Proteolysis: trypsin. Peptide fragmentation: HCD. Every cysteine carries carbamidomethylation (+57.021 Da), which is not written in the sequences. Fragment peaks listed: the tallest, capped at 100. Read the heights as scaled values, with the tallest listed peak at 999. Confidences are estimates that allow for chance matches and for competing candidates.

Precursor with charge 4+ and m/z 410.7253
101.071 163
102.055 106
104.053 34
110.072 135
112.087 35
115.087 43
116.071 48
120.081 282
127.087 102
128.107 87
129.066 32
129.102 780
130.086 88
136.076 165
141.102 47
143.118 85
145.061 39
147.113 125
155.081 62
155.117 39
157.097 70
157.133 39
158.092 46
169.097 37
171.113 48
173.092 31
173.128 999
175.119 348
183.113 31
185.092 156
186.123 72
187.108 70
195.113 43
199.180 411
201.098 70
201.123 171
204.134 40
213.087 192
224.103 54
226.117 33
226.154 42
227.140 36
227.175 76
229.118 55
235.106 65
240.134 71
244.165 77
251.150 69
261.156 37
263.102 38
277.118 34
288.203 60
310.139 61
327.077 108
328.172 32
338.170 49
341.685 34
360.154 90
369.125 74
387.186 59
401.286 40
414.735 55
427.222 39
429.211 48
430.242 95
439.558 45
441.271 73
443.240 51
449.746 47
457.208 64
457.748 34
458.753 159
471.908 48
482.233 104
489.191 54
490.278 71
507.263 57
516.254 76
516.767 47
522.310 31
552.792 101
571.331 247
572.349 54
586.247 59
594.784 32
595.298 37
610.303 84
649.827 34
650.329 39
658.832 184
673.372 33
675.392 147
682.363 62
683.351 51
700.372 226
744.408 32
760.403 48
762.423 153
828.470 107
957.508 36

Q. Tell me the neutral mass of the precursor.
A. By the relation M = (m/z − 1.00728) × 4, M is 1638.872 Da.

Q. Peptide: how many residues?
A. 14 residues.

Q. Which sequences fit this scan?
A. LLPPDFEKEGNRPK (near certain)

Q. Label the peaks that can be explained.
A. 129.102 = y1-H2O | 199.180 = a2 | 120.081 = immonium F | 571.331 = y5 | 700.372 = y6 | 658.832 = y11++ | 147.113 = y1 | 828.470 = y7 | 102.055 = immonium E | 552.792 = y9++ | 360.154 = PDF internal | 130.086 = y1-NH3 | 610.303 = y10++ | 244.165 = y2 | 227.175 = b2 | 457.208 = PPDF internal | 682.363 = y6-H2O | 310.139 = PPD internal | 387.186 = EKE internal | 586.247 = PPDFE internal | 414.735 = y7++ | 683.351 = y6-NH3 | 429.211 = KEGN internal | 471.908 = y12+++ | 439.558 = y11+++ | 226.154 = y2-H2O | 650.329 = y11-H2O++ M+1 | 957.508 = y8 | 227.140 = y2-NH3 | 112.087 = immonium R-NH3 | 649.827 = y11-H2O++ | 341.685 = y6-H2O++ | 328.172 = GNR internal

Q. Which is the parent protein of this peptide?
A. SH3 domain-containing kinase-binding protein 1 (SH3KBP1, Q96B97), residues 325 to 338.

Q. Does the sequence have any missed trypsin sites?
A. Missed sites: 1, after K8.

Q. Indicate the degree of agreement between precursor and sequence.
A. Calculated m/z 410.7255 implies an error of -0.5 ppm.